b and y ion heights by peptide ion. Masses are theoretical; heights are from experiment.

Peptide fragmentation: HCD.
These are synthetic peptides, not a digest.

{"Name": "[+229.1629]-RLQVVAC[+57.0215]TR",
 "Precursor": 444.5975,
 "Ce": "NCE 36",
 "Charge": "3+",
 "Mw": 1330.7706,
 "mass": [175.119, 507.234, 606.303, 448.798, 413.279, 436.197, 705.371, 499.355, 528.813, 363.745, 193.639, 314.211, 579.337, 276.167, 627.414, 896.588, 946.514],
 "I": [100, 45, 33, 24, 19, 13, 13, 12, 11, 10, 9, 7, 7, 6, 4, 4, 4],
 "ion": ["y1+", "y4+", "y5+", "b6++", "b5++", "y3+", "y6+", "b2+", "b7++", "b4++", "b1++", "b3++", "b8++", "y2+", "b3+", "b6+", "y8+"]}

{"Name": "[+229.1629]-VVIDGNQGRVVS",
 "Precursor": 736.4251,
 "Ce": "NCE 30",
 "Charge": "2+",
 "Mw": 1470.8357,
 "mass": [656.418, 816.432, 329.239, 683.904, 428.307, 584.835, 541.391, 634.370, 1143.612, 1044.543, 931.459, 827.482, 713.440, 205.118, 517.309, 645.368, 759.411, 955.541, 1012.562, 304.187, 460.288],
 "I": [100, 88, 81, 68, 50, 32, 26, 26, 26, 16, 13, 7, 5, 4, 4, 3, 2, 2, 2, 1, 1],
 "ion": ["b4+", "y8+", "b1+", "b11++", "b2+", "b9++", "b3+", "b10++", "y11+", "y10+", "y9+", "b6+", "b5+", "y2+", "y5+", "y6+", "y7+", "b7+", "b8+", "y3+", "y4+"]}

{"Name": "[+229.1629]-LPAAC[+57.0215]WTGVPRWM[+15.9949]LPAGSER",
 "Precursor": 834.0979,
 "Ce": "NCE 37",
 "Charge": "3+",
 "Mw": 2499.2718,
 "mass": [343.254, 175.119, 616.305, 742.412, 582.381, 1079.520, 1086.560, 511.344, 1185.629, 729.389, 719.895, 304.162, 448.215, 1029.539, 440.307, 519.252, 658.332, 786.901, 879.941, 886.452, 1030.993, 1062.504, 1163.587, 391.194, 736.377, 876.424, 942.994],
 "I": [100, 40, 16, 16, 13, 12, 11, 8, 7, 6, 5, 3, 3, 3, 2, 2, 2, 2, 2, 2, 2, 2, 2, 1, 1, 1, 1],
 "ion": ["b1+", "y1+", "y6+", "b5+", "b4+", "y19++", "b8+", "b3+", "b9+", "y7+", "b11++", "y2+", "y4+", "b7+", "b2+", "y5+", "y11++", "y14++", "y15++", "b13++", "y18++", "y9+", "b19++", "y3+", "y13++", "y8+", "b14++"]}

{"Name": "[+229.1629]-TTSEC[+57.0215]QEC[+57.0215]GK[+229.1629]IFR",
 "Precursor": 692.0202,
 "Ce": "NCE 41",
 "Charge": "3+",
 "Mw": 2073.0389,
 "mass": [175.119, 648.340, 519.298, 331.218, 432.266, 505.294, 322.187, 808.371, 435.271, 713.860, 936.429, 872.421, 1009.581, 820.395, 821.898, 1065.472, 1138.624, 849.551, 425.279, 1426.713, 569.816, 633.845, 1266.683, 778.382, 1282.524, 876.937, 1642.788, 396.768, 1225.503, 1555.756, 792.529],
 "I": [100, 93, 50, 46, 38, 31, 28, 26, 17, 17, 17, 16, 16, 14, 12, 12, 11, 10, 9, 9, 7, 7, 7, 6, 5, 4, 4, 3, 3, 3, 2],
 "ion": ["y1+", "b4+", "b3+", "b1+", "b2+", "y6++", "y2+", "b5+", "y3+", "y9++", "b6+", "y12++", "y6+", "b10++", "y11++", "b7+", "y7+", "y5+", "y5++", "y9+", "y7++", "y8++", "y8+", "y10++", "b9+", "b11++", "y11+", "y4++", "b8+", "y10+", "y4+"]}

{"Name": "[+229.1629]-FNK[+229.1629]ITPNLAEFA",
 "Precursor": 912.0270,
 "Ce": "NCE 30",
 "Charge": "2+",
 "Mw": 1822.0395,
 "mass": [793.969, 729.448, 693.929, 637.387, 867.503, 1062.671, 961.624, 237.123, 761.383, 848.539, 1273.767, 377.239, 491.282, 1386.851, 1457.888, 366.166, 862.430],
 "I": [100, 61, 53, 36, 21, 19, 9, 8, 6, 6, 3, 2, 2, 2, 2, 1, 1],
 "ion": ["b10++", "b9++", "b8++", "b7++", "b11++", "b5+", "b4+", "y2+", "y7+", "b3+", "b7+", "b1+", "b2+", "b8+", "b9+", "y3+", "y8+"]}

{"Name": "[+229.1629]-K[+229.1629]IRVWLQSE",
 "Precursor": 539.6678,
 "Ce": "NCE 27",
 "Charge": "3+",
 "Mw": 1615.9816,
 "mass": [691.955, 235.092, 627.926, 735.471, 148.060, 571.384, 363.151, 428.810, 294.218],
 "I": [100, 59, 28, 23, 22, 11, 5, 4, 2],
 "ion": ["b7++", "y2+", "b6++", "b8++", "y1+", "b5++", "y3+", "b3++", "b1++"]}

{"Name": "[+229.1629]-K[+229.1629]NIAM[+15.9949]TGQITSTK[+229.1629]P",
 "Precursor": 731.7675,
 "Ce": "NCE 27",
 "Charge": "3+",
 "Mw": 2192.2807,
 "mass": [716.423, 762.456, 659.881, 766.947, 661.408, 473.328, 516.817, 567.341, 574.376, 595.852, 875.540, 407.781, 443.300, 810.463],
 "I": [100, 64, 57, 36, 21, 14, 14, 14, 14, 14, 14, 7, 7, 7],
 "ion": ["b9++", "y5+", "b8++", "b10++", "y4+", "y2+", "b5++", "b6++", "y3+", "b7++", "y6+", "b3++", "b4++", "b11++"]}

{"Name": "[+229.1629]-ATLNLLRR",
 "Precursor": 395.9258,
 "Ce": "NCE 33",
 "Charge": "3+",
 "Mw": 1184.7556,
 "mass": [515.339, 402.255, 175.119, 629.382, 506.329, 301.207, 443.285, 444.304, 742.466, 279.198, 331.220, 392.761, 222.656, 557.388, 336.219, 671.431, 855.550, 166.114],
 "I": [100, 67, 49, 37, 16, 11, 11, 9, 8, 7, 5, 5, 4, 4, 3, 3, 3, 1],
 "ion": ["b3+", "b2+", "y1+", "b4+", "b7++", "b1+", "y7++", "y3+", "b5+", "y4++", "y2+", "y6++", "y3++", "y4+", "y5++", "y5+", "b6+", "y2++"]}

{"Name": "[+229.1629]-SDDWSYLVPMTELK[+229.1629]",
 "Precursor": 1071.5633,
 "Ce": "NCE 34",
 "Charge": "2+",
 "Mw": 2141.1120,
 "mass": [947.543, 547.256, 1195.583, 1096.515, 376.276, 983.431, 489.360, 1046.612, 432.229, 820.367, 733.335, 1159.696, 719.450, 618.402, 317.202, 1322.759, 1595.870, 850.491, 1409.791],
 "I": [100, 46, 41, 35, 29, 21, 16, 15, 14, 14, 10, 8, 6, 5, 4, 4, 4, 3, 3],
 "ion": ["y6+", "b3+", "b8+", "b7+", "y1+", "b6+", "y2+", "y7+", "b2+", "b5+", "b4+", "y8+", "y4+", "y3+", "b1+", "y9+", "y11+", "y5+", "y10+"]}

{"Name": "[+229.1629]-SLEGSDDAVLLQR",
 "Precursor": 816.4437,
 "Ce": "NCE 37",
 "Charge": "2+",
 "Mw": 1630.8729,
 "mass": [699.451, 933.436, 1004.473, 175.119, 317.202, 1103.542, 814.478, 559.329, 1073.559, 430.286, 818.409, 1216.626, 1202.601, 1315.685, 303.178, 416.262, 529.346, 616.350, 703.382, 1016.537, 1329.710, 628.414, 929.505],
 "I": [100, 75, 68, 62, 58, 48, 46, 43, 36, 30, 29, 19, 15, 14, 12, 12, 12, 12, 9, 6, 6, 5, 5],
 "ion": ["y6+", "b7+", "b8+", "y1+", "b1+", "b9+", "y7+", "b3+", "y10+", "b2+", "b6+", "b10+", "y11+", "y12+", "y2+", "y3+", "y4+", "b4+", "b5+", "y9+", "b11+", "y5+", "y8+"]}